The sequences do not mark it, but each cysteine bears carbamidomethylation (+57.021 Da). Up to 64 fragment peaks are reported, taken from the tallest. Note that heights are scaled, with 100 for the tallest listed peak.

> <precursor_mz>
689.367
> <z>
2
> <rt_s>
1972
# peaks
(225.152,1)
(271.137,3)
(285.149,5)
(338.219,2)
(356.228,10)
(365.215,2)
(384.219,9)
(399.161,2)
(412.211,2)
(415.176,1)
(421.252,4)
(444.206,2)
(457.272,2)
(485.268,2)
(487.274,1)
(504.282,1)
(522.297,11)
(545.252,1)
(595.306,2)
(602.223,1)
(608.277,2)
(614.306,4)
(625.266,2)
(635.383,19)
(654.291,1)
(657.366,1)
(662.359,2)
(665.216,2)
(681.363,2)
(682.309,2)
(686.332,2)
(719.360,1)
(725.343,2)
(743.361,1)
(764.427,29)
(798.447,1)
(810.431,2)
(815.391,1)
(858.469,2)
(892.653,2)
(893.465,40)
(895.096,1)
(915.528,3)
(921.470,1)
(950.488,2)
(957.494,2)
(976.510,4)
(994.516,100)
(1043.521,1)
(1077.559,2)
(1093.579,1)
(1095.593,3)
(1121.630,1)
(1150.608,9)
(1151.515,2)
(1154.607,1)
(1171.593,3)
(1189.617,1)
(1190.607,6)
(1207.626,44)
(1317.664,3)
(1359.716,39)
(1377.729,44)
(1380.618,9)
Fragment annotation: [(421.252, "y3 +FVR"), (522.297, "y4 +T"), (635.383, "y5 +L"), (764.427, "y6 +E"), (893.465, "y7 +E"), (994.516, "y8 +T"), (1093.579, "y9 +V"), (1150.608, "y10 +G"), (1207.626, "y11 +G"), (285.149, "b4"), (384.219, "b5 +V"), (485.268, "b6 +T"), (614.306, "b7 +E"), (743.361, "b8 +E"), (957.494, "b10 +LT"), (504.282, "y4-H2O"), (976.510, "y8-H2O"), (1189.617, "y11-H2O"), (1190.607, "y11-NH3"), (595.306, "y11-H2O++"), (725.343, "b8-H2O"), (356.228, "a5"), (457.272, "a6"), (1377.729, "precursor")]
Ranked matches:
1. GIGGVTEELTFVR, secure
Mods: none
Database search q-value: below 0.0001
Taxon: Periconia digitata
Precursor neutral mass: 1376.719 Da
Order not shown by the fragments: G1-I2, F11-R13

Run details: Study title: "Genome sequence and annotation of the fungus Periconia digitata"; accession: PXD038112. The biological material was derived from Periconia digitata. Recorded for this sample: strain: Y3 (CNCM I-4278); material: mycelium. Protein cleavage by trypsin. The instrument used was timsTOF Pro.